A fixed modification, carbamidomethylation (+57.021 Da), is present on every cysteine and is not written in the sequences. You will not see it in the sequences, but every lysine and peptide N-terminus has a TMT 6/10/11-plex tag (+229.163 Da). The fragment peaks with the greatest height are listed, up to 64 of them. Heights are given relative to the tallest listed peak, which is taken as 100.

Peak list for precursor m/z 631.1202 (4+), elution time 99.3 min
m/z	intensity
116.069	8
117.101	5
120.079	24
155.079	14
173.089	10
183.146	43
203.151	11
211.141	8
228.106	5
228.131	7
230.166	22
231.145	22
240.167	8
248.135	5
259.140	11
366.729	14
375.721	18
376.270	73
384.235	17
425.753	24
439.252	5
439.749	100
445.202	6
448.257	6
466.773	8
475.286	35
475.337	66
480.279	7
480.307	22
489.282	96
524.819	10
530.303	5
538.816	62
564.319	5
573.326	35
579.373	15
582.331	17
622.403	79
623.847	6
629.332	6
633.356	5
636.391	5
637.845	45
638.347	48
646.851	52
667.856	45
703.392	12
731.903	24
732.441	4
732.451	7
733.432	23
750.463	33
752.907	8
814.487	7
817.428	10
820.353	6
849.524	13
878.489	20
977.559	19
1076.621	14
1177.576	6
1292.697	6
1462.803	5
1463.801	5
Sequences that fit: {"IHVGNQVVSELGPIVQFVK": "confident"}
Chemical formula: C111[13C]8H195N27[15N]2O30
Theoretical neutral mass: 2520.4834 Da
Error: -12.5 ppm
Intensity explained: 77%
Backbone bonds with an ion: 16 of 18
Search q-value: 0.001
Protein match: Metaxin-2 (Mtx2, O88441)
Termini: one end was not made by the enzyme
Order taken from the database: I1-H2, P13-I14
Peak annotations: 376.270 [y1] | 475.337 [y2] | 622.403 [y3] | 750.463 [y4] | 849.524 [y5] | 480.307 [b2] | 579.373 [b3] | 636.391 [b4] | 375.721 [b5^2+] | 878.489 [b6] | 439.749 [b6^2+] | 977.559 [b7] | 489.282 [b7^2+] | 1076.621 [b8] | 538.816 [b8^2+] | 582.331 [b9^2+] | 1292.697 [b10] | 646.851 [b10^2+] | 703.392 [b11^2+] | 1462.803 [b12] | 731.903 [b12^2+] | 732.451 [y4-18] | 733.432 [y4-17] | 480.279 [b7-18^2+] | 530.303 [b8-17^2+] | 573.326 [b9-18^2+] | 637.845 [b10-18^2+] | 155.079 [internal GP] | 183.146 [internal PI-28] | 211.141 [internal PI] | 228.131 [internal QV] | 120.079 [imm. F] | 230.166 [tag ion] | 638.347 [b10-18^2+ iso1] | 1463.801 [b12 iso1]

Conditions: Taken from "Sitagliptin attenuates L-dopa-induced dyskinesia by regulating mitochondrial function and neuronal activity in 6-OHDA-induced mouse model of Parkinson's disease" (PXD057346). Taxon: Mus musculus. Sample details: run type: fraction series; material: striatum; mixed conditions: vehicle + L-dopa and sitagliptin + L-dopa; fraction: fraction 01. Protease for the digest: trypsin. MS/MS on Orbitrap Exploris 240, fragmentation by HCD.